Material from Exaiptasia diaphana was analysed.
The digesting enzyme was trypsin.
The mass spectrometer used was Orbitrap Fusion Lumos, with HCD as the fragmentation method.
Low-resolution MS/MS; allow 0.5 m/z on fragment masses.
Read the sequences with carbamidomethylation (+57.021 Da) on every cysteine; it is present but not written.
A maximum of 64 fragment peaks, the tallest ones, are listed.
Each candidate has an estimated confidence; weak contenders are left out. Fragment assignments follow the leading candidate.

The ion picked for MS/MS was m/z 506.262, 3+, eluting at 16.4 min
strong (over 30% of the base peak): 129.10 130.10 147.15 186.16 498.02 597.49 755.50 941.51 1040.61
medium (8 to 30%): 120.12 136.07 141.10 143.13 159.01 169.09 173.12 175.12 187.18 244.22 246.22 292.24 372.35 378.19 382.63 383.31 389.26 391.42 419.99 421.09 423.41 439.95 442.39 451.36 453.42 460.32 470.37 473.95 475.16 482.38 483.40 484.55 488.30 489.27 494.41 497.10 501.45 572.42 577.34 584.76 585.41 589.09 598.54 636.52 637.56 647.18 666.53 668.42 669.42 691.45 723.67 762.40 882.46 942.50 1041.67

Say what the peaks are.
129.10 = y1-H2O+ | 941.51 = y9+ | 597.49 = y5+ | 1040.61 = y10+ | 755.50 = y7+ | 186.16 = b2+ | 147.15 = y1+ | 136.07 = imm. Y | 666.53 = y12++ | 383.31 = y3+ | 482.38 = y4+ | 942.50 = y9+ M+1 | 668.42 = y6+ | 723.67 = y13++ | 460.32 = b4-NH3+ | 169.09 = b2-NH3+ | 1041.67 = y10+ M+1 | 246.22 = y2+ | 598.54 = y5+ M+1 | 636.52 = b12++ | 378.19 = y7++ | 762.40 = b7+

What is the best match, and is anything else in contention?
- ANYKVGESADVHVK [99%]

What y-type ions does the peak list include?
y1, y2, y3, y4, y5, y6, y7, y9, y10, y12 and y13.

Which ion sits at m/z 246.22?
At m/z 246.22: y2+, corresponding to the last 2 residues (VK), charge 1+.

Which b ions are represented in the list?
b2, b7 and b12.

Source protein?
H15 domain-containing protein (A0A913XQP4), residues 52 to 65.